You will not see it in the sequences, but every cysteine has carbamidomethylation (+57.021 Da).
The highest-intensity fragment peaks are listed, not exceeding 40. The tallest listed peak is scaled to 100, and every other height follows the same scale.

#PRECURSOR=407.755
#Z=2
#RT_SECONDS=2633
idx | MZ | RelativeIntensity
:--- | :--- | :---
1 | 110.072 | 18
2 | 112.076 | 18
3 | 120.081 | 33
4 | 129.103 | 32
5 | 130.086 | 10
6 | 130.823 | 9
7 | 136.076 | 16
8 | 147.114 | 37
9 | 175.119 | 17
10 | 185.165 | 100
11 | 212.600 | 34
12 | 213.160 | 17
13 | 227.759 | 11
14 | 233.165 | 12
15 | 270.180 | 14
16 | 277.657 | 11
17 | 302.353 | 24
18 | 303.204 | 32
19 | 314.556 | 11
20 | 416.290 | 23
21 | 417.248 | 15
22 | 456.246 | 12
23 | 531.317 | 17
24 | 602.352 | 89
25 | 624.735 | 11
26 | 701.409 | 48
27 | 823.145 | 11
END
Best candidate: IVADLK(+27.99)K
Chance of being right: 90%
Elemental formula: C37H67N9O11 | Share of listed intensity explained: 56% | Taxon: Saccharomyces cerevisiae | Order not shown by the fragments: I1-V2
Peak annotations:
147.11 → y1 +K
303.20 → y2 +K(+27.99)
416.29 → y3 +L
531.32 → y4 +D
602.35 → y5 +A
213.16 → b2 +IV
129.10 → y1-H2O
130.09 → y1-NH3
185.17 → a2
270.18 → LK(+27.99) internal
456.25 → ADLK(+27.99) internal

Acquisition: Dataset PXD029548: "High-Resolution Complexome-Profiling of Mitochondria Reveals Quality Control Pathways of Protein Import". This sample is of Saccharomyces cerevisiae origin. Sample conditions: material: isolated mitochondria; extract: digitonin-solubilised protein complexes, blue native gel slice; fraction: gel slice 113. Protease for the digest: trypsin. Source instrument: Orbitrap Exploris 480.